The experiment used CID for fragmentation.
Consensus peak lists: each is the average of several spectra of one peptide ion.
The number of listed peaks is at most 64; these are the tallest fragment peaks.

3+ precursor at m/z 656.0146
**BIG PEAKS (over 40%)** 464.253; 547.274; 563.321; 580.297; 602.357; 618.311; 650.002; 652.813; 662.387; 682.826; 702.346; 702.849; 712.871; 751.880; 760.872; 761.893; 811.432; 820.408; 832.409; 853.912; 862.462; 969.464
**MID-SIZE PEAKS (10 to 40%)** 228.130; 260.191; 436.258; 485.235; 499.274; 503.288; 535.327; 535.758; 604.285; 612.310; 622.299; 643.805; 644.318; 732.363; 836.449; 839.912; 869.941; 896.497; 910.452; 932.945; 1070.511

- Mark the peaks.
  - y(2) +LK, 260.19
- y(4) +GW, 503.29
- y(5) +V, 602.36
- y(7) +DD, 832.41
- y(8) +H, 969.46
- y(8)^2+, 485.24
- y(9) +T, 1070.51
- y(9)^2+, 535.76
- y(10)^2+ +H, 604.29
- y(11)^2+ +P, 652.81
- y(12)^2+ +V, 702.35
- y(13)^2+ +V, 751.88
- y(14)^2+ +H, 820.41
- y(14)^3+, 547.27
- y(15)^2+ +V, 869.94
- y(15)^3+, 580.30
- y(16)^3+ +N, 618.31
- b(2) +LN, 228.13
- b(4) +VH, 464.25
- b(5) +V, 563.32
- b(6) +V, 662.39
- b(8) +PH, 896.50
- b(9)^2+ +T, 499.27
- b(12)^2+ +HDD, 682.83
- b(13)^2+ +V, 732.36
- b(14)^2+ +G, 760.87
- b(15)^2+ +W, 853.91
- b(16)^2+ +L, 910.45
- y(11)-H2O^2+, 643.81
- a(4), 436.26
- a(5), 535.33
- parent-H2O^3+, 650.00
- y(12)^2+ 13C, 702.85

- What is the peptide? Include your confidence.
  #1 LNVHVVPHTHDDVGWLK (99%)